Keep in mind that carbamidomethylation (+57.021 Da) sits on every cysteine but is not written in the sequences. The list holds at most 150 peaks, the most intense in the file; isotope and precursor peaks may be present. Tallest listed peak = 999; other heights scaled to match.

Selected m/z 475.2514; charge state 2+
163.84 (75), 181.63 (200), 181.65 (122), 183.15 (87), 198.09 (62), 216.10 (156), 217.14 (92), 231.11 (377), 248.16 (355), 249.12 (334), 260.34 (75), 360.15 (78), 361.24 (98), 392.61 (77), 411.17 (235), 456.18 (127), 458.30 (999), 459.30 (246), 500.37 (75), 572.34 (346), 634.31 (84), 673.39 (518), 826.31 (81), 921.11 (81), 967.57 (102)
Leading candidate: EFTNPITK
Probability: 99%
Alternative assignments: n/a
Mods: none; Chemical formula: C43H68N10O14; Explained intensity: 63%; Bonds covered: 5 of 7; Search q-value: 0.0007; From protein: Glutamate synthase [NADH] (GLT1, Q12680); Species: Saccharomyces cerevisiae; Order taken from the database: E1-F2, T7-K8
Interpreted peaks:
- 198.09: internal TN-H2O
- 216.10: internal TN
- 248.16: y2
- 249.12: a2
- 360.15: b3-H2O
- 361.24: y3
- 458.30: y4
- 459.30: y4 13C
- 572.34: y5
- 673.39: y6

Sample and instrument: The sample originates from Saccharomyces cerevisiae. Sample conditions: strain: BY4741; material: isolated vacuoles; genotype: vps35 deletion; time: stationary phase. enzyme=trypsin. Recorded with HCD fragmentation (instrument: Orbitrap Eclipse).